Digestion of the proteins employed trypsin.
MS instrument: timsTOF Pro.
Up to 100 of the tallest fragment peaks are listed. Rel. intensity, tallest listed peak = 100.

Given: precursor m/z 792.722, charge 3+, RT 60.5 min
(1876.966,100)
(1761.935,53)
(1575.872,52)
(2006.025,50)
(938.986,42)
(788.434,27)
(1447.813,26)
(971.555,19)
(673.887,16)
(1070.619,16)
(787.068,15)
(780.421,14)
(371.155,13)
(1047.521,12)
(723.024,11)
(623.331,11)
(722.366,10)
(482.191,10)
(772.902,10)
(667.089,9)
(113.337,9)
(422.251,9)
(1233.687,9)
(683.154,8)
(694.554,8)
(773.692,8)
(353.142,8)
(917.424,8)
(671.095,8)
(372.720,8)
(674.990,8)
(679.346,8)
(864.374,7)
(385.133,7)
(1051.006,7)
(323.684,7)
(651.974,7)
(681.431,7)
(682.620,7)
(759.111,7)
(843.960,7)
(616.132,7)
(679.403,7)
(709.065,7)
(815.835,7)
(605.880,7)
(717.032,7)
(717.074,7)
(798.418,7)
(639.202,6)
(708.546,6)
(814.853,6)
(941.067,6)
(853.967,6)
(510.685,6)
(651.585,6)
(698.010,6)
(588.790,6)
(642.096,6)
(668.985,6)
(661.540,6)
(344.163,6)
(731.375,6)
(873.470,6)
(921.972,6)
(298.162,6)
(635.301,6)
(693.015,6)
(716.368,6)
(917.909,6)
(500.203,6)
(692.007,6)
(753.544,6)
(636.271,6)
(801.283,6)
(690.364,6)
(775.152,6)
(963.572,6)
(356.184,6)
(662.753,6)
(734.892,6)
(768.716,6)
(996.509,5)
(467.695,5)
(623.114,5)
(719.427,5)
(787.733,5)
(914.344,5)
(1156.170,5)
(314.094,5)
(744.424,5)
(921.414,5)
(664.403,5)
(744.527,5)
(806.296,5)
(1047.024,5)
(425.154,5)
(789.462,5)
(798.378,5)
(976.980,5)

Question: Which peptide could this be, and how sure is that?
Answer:
  (-17.03)-QTASEDGEQTLYVQVVHVHPR (99%)

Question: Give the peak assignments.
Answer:
353.142 → b4-H2O
371.155 → b4
372.720 → y6 2+
422.251 → y7 2+
482.191 → b5-H2O
500.203 → b5
673.887 → y11 2+
744.424 → y6
788.434 → y13 2+
801.283 → b8
843.960 → y14-H2O 2+
938.986 → y16 2+
971.555 → y8
1047.024 → y18 2+
1047.521 → y18 2+ isotope
1070.619 → y9
1233.687 → y10
1447.813 → y12
1575.872 → y13
1761.935 → y15
1876.966 → y16
2006.025 → y17

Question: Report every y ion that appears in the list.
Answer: y6, y7, y8, y9, y10, y11, y12, y13, y15, y16, y17 and y18.